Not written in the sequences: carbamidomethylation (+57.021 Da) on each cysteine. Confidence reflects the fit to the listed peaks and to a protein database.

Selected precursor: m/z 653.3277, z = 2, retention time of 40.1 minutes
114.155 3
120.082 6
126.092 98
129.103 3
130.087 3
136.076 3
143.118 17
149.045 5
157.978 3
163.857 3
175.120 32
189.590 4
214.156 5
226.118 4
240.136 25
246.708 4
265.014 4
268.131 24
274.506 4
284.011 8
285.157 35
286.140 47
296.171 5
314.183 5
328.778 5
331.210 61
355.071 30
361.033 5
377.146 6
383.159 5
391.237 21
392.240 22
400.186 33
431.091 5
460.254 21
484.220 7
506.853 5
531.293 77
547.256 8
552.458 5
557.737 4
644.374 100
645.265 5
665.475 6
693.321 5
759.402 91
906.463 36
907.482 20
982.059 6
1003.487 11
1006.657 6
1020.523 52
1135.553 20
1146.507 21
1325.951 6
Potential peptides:
1. [Acetyl]-KDNFDIAEGVR - confident
Modifications: acetylation on the N-terminus
Chemical formula: C56H88N16O20
Share of listed intensity explained: 62%
Organism: Homo sapiens
Interpreted peaks: {"Imm-F": 120.082, "a1": 143.118, "y1": 175.120, "b2-H2O": 268.131, "b2": 286.140, "y3-NH3": 314.183, "y3": 331.210, "int(DNF)": 377.146, "b3-NH3": 383.159, "b3": 400.186, "y4": 460.254, "y5": 531.293, "b4": 547.256, "y6": 644.374, "b5-NH3": 645.265, "y7": 759.402, "y8": 906.463, "y9-NH3": 1003.487, "y9": 1020.523, "y10": 1135.553}

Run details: The sample was sourced from Homo sapiens. enzyme=trypsin. Ion dissociation was performed by HCD.